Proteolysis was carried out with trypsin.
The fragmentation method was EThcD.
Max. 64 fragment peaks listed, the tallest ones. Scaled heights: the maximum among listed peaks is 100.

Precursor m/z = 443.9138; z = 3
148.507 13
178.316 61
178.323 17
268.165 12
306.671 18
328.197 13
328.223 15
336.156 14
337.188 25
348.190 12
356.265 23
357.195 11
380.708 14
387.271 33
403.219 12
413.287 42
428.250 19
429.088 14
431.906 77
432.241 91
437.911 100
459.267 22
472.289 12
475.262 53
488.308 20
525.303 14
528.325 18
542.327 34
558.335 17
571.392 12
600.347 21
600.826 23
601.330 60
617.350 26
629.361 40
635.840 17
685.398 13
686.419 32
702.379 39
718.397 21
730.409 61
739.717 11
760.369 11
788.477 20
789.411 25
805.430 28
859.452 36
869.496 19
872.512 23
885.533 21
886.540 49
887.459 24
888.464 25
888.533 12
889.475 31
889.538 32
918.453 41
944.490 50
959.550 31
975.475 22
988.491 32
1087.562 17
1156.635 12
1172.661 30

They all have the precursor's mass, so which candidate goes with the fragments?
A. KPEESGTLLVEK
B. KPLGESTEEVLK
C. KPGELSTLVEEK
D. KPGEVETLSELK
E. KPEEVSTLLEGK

B, i.e. KPLGESTEEVLK. Looking at matched b, y, c and z ions, we get 6 for A, 23 for B, 14 for C, 3 for D and 3 for E.

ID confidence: secure
Identified fragments:
mz,ion
268.165,int(PLG)
306.671,b6++
348.190,b7-H2O++
356.265,c3
357.195,b7++
403.219,y7++
413.287,c4
437.911,prec-H2O+++
472.289,z4
488.308,y4
525.303,b5
542.327,c5
600.826,c11++
601.330,z5
617.350,y5
629.361,c6
702.379,z6
718.397,y6
730.409,c7
789.411,z7
805.430,y7
859.452,c8
918.453,z8
975.475,z9
988.491,c9
1087.562,c10